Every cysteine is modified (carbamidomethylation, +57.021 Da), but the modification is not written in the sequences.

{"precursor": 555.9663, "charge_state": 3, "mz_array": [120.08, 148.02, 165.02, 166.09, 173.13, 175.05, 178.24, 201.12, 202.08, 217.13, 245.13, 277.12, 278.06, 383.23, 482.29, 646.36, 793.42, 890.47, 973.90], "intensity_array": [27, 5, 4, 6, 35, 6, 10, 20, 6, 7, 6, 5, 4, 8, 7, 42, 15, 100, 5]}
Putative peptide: SLLSVFEPFANSNIK
Estimated probability: 0.90
Modifications: none
Calculated monoisotopic mass: 1664.8774 Da
Matched intensity: 83%
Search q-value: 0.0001
Taxon: Trichoplusia ni
Precursor neutral mass: 1664.877 Da
Peak labels: [(120.08, "immonium F"), (173.13, "a2"), (201.12, "b2"), (202.08, "internal-NS"), (277.12, "internal-FE"), (383.23, "b4-H2O"), (482.29, "b5-H2O"), (646.36, "y6"), (793.42, "y7"), (890.47, "y8")]

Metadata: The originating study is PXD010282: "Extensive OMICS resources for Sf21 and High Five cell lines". Species listed for the study: Spodoptera frugiperda and Trichoplusia ni. Experimental condition: strain: High Five; material: cells; extract: tryptic peptides, high pH reversed-phase prefractionated; method: MaxQuant Andromeda peak list, HCD FTMS. Enzyme: trypsin. Peaks come from MaxQuant's processed lists, in which most multiply charged fragments are given as 1+.